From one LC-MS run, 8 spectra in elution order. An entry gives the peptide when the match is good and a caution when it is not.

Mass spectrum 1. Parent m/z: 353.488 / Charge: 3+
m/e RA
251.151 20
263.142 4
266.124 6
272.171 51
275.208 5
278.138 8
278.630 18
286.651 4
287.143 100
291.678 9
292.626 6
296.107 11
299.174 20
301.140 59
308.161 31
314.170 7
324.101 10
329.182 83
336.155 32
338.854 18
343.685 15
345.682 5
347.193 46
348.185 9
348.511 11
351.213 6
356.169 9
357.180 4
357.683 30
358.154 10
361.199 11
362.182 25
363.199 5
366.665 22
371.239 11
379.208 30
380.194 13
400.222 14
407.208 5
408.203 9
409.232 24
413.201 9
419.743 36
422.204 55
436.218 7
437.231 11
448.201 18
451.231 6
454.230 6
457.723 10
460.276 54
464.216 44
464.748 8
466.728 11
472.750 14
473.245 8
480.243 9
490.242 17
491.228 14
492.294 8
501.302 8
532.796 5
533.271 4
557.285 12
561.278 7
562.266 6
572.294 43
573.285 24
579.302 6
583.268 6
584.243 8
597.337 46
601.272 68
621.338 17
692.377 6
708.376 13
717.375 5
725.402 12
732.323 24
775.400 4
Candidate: YYC[Carbamidomethyl]YHPR - 0.85
Cleavages seen: 5 of 6 | Measured neutral mass: 1057.442 Da | Termini: one end was not made by the enzyme
Assigned peaks: 272.171 y2; 278.138 y4-NH3 2+; 286.651 y4 2+; 358.154 y5-NH3 2+; 366.665 y5 2+; 409.232 y3; 448.201 y6 2+; 572.294 y4; 732.323 y5

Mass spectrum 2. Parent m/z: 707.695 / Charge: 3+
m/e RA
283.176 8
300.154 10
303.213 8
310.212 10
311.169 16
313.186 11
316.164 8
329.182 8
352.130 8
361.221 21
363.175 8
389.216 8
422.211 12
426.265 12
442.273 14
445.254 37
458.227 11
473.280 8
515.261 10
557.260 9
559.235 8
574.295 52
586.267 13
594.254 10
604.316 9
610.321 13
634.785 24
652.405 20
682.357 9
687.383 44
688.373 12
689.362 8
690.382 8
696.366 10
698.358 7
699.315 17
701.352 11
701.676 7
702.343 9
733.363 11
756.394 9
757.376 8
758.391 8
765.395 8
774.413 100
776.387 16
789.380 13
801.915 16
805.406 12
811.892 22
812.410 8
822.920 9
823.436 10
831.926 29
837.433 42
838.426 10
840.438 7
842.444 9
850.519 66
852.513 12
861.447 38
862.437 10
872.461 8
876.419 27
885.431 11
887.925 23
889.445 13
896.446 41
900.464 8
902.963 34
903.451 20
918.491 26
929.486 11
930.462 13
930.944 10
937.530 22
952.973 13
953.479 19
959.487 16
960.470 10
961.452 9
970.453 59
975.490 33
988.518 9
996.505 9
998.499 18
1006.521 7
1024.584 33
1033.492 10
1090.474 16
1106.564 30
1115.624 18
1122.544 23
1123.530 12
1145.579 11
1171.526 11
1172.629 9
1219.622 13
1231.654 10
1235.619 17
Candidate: GASLEDPSKLFNSSLEGNVR as its M+1 isotope - 0.99
Cleavages seen: 13 of 19 | Measured neutral mass: 2120.063 Da (M+1 peak)
Assigned peaks: 300.154 internal LEG; 311.169 b4-H2O; 313.186 internal PSK; 329.182 b4; 445.254 y4; 458.227 b5; 557.260 y5-NH3; 574.295 y5; 682.357 y12 2+; 687.383 y6; 701.352 precursor-H2O 3+; 701.676 precursor-NH3 3+; 756.394 y7-H2O; 757.376 y7-NH3; 765.395 y14-H2O 2+; 774.413 y7; 822.920 y15-H2O 2+; 831.926 y15 2+; 838.426 b16 2+; 861.447 y8; 885.431 b9; 887.925 y16-NH3 2+; 896.446 y16 2+; 952.973 y17 2+; 953.479 y17 2+ iso1; 975.490 y9; 996.505 y18 2+; 998.499 b10; 1122.544 y10; 1145.579 b11; 1235.619 y11

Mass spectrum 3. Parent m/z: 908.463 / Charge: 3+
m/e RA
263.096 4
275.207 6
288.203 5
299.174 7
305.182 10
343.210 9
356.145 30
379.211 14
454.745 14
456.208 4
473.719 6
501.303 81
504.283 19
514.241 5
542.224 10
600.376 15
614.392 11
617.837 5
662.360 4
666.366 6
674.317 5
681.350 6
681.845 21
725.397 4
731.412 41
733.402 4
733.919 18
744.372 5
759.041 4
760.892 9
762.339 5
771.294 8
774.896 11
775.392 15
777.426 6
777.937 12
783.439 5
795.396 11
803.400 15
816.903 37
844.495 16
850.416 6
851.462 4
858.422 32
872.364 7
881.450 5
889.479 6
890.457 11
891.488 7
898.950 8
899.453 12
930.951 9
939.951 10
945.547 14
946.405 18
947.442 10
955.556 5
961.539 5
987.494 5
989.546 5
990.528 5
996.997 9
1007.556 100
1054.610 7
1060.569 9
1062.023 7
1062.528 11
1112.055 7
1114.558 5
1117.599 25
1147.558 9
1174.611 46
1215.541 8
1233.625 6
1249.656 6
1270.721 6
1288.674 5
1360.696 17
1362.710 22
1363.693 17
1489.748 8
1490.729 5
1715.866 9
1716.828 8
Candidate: KDLATHELVPEEWGGDTIMVPVSAK as its M+1 isotope - 0.99
Cleavages seen: 15 of 24 | Measured neutral mass: 2722.367 Da (M+1 peak)
Assigned peaks: 305.182 y3; 356.145 internal PEE; 454.745 b8 2+; 501.303 y5; 504.283 b9 2+; 542.224 internal PEEW; 600.376 y6; 666.366 b6; 681.845 b12 2+; 731.412 y7; 774.896 b13 2+; 775.392 b13 2+ iso1; 795.396 b7; 803.400 b14 2+; 844.495 y8; 858.422 y16 2+; 890.457 b8-H2O; 898.950 y17-H2O 2+; 899.453 y17-NH3 2+; 930.951 b17-H2O 2+; 939.951 b17 2+; 945.547 y9; 987.494 b18-H2O 2+; 989.546 b9-H2O; 990.528 b9-NH3; 1007.556 b9; 1060.569 y10; 1062.023 b19 2+; 1062.528 b19 2+ iso1; 1117.599 y11; 1174.611 y12; 1233.625 b11; 1360.696 y13; 1362.710 b12; 1489.748 y14

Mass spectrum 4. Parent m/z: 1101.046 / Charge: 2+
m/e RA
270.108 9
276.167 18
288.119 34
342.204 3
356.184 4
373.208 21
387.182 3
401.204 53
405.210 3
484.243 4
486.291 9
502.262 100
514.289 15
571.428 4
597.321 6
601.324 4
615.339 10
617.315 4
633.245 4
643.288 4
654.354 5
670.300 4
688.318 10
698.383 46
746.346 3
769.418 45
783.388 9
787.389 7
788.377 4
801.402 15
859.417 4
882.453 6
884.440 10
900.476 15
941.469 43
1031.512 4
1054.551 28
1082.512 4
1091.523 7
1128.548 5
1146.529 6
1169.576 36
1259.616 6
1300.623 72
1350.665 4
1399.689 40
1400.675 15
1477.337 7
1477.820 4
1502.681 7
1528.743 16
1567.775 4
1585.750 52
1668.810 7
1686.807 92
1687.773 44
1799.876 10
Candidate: ATDLITGEVMDLGDAPVPETR as its M+1 isotope - 0.99
Cleavages seen: 17 of 20 | Measured neutral mass: 2200.077 Da (M+1 peak)
Assigned peaks: 270.108 b3-H2O; 276.167 y2; 288.119 b3; 342.204 internal DLI; 373.208 a4; 401.204 b4; 405.210 y3; 484.243 y4-H2O; 486.291 a5; 502.262 y4; 514.289 b5; 597.321 b6-H2O; 601.324 y5; 615.339 b6; 654.354 b7-H2O; 698.383 y6; 769.418 y7; 783.388 b8-H2O; 801.402 b8; 882.453 b9-H2O; 884.440 y8; 900.476 b9; 941.469 y9; 1031.512 b10; 1054.551 y10; 1091.523 precursor-H2O 2+; 1146.529 b11; 1169.576 y11; 1259.616 b12; 1300.623 y12; 1399.689 y13; 1502.681 b15; 1528.743 y14; 1585.750 y15; 1668.810 y16-H2O; 1686.807 y16; 1799.876 y17

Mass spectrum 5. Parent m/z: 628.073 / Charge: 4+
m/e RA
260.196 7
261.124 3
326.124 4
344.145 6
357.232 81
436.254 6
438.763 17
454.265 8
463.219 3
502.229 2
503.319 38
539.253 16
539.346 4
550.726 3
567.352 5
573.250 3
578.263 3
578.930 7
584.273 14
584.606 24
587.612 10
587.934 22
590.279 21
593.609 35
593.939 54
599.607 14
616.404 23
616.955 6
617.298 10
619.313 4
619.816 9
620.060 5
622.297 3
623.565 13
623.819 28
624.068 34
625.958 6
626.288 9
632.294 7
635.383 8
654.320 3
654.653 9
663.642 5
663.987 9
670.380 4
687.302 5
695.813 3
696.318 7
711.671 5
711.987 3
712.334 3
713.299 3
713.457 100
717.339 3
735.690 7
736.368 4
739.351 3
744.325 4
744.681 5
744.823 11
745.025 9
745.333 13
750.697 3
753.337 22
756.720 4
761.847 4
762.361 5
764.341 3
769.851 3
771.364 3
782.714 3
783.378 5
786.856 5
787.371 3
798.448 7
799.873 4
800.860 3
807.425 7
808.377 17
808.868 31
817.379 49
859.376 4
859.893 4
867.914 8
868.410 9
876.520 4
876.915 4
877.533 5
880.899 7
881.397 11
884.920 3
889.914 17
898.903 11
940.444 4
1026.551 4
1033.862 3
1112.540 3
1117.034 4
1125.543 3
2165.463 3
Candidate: QIEQNPWTLLEDKYPIGSVIK with a calcium ion in place of two protons (+37.947 Da) (unlocalised) - 0.40
Measured neutral mass: 2508.263 Da
Assigned peaks: 260.196 y2; 261.124 internal YP; 357.232 y7 2+; 438.763 y8 2+; 454.265 internal PIGSV; 503.319 y5; 567.352 internal PIGSVI; 616.404 y6; 623.565 precursor-H2O 4+; 623.819 precursor-NH3 4+; 624.068 precursor-NH3 4+ iso1; 713.457 y7; 756.720 y19 3+; 807.425 y14 2+; 808.377 b13-H2O 2+; 808.868 b13-NH3 2+; 817.379 b13 2+; 876.520 y8; 889.914 b14-H2O 2+; 898.903 b14 2+; 1117.034 b19-NH3 2+; 1125.543 b19 2+

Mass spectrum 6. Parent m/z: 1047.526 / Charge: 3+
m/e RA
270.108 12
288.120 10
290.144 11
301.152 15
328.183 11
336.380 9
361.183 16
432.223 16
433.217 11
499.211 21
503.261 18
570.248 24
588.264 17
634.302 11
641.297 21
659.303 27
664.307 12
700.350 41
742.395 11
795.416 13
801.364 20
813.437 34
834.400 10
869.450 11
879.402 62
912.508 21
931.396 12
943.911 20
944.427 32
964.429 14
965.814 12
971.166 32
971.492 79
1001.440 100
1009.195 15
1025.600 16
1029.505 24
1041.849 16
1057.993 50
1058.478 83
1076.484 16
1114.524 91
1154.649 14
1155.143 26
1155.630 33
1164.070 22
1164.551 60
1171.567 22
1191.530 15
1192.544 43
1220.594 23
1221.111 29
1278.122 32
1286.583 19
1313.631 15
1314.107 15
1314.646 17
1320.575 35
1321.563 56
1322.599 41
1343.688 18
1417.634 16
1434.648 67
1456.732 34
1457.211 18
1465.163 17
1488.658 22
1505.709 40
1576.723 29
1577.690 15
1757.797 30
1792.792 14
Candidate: LVATEADLVLLDEPTAAMDAVAEHETMQR as its M+1 isotope - 0.90
Cleavages seen: 15 of 28 | Measured neutral mass: 3139.556 Da (M+1 peak)
Assigned peaks: 664.307 y5; 700.350 b7; 795.416 b8-H2O; 801.364 y6; 813.437 b8; 879.402 y16 2+; 912.508 b9; 943.911 y17 2+; 1001.440 y8; 1025.600 b10; 1057.993 y19 2+; 1114.524 y20 2+; 1164.070 y21 2+; 1171.567 y10; 1220.594 y22 2+; 1278.122 y23 2+; 1286.583 y11; 1313.631 y24 2+; 1417.634 y12; 1488.658 y13; 1757.797 y16

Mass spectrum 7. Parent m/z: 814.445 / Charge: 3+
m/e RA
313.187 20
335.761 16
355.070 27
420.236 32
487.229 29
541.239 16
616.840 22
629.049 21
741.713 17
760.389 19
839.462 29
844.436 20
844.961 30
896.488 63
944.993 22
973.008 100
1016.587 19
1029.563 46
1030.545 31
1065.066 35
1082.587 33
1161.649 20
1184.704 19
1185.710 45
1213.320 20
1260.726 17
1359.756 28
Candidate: unidentified
Measured neutral mass: 2440.313 Da

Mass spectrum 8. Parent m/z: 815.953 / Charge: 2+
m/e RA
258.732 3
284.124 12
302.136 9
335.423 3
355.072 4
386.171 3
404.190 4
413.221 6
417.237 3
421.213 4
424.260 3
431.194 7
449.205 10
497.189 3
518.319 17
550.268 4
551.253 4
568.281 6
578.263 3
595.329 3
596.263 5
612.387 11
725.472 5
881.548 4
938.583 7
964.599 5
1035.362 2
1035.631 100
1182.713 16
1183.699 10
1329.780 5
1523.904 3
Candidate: N[Deamidated]SVFFPGGVLPLAVGR - 0.85
Cleavages seen: 7 of 15 | Measured neutral mass: 1629.891 Da
Assigned peaks: 284.124 b3-H2O; 302.136 b3; 421.213 a4; 424.260 internal PGGVL; 431.194 b4-H2O; 449.205 b4; 518.319 y11 2+; 568.281 a5; 578.263 b5-H2O; 596.263 b5; 612.387 y6; 725.472 y7; 881.548 y9; 938.583 y10; 1035.631 y11; 1182.713 y12; 1329.780 y13

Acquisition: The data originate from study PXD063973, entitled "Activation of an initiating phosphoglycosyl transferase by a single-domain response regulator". Sample species: Myxococcus xanthus DK 1622. Proteolysis was carried out with trypsin. Data were collected with HCD fragmentation on Orbitrap Exploris 480.